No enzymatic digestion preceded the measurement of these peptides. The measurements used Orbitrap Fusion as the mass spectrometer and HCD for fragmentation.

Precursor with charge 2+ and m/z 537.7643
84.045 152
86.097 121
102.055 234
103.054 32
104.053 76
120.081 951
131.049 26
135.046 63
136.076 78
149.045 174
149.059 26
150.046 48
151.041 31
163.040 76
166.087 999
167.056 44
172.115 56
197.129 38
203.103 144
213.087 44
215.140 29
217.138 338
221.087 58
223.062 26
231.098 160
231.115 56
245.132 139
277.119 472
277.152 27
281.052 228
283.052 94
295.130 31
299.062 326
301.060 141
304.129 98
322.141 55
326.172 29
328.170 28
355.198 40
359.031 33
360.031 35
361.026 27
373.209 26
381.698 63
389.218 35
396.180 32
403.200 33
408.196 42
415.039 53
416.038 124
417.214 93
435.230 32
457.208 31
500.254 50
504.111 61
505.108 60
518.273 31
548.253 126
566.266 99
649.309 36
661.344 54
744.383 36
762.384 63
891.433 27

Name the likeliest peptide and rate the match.
MLYGTITEF
ID confidence: very strong

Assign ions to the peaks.
- 166.087: y1
- 295.130: y2
- 396.180: y3
- 245.132: b2
- 408.196: b3
- 566.266: b5
- 277.119: y2-H2O
- 548.253: b5-H2O
- 661.344: b6-H2O
- 762.384: b7-H2O
- 891.433: b8-H2O
- 217.138: a2
- 197.129: int. TI-H2O
- 203.103: int. TE-CO
- 213.087: int. TE-H2O
- 215.140: int. TI
- 231.098: int. TE
- 304.129: int. YGT-H2O
- 322.141: int. YGT
- 373.209: int. GTIT
- 84.045: Imm-E-H2O
- 86.097: Imm-L/I
- 102.055: Imm-E
- 104.053: Imm-M
- 120.081: Imm-F
- 136.076: Imm-Y

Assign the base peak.
Assignment for m/z 166.087: y1, i.e. the last residue (F), charge 1+.

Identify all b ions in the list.
b2, b3 and b5.

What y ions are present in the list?
y1, y2 and y3.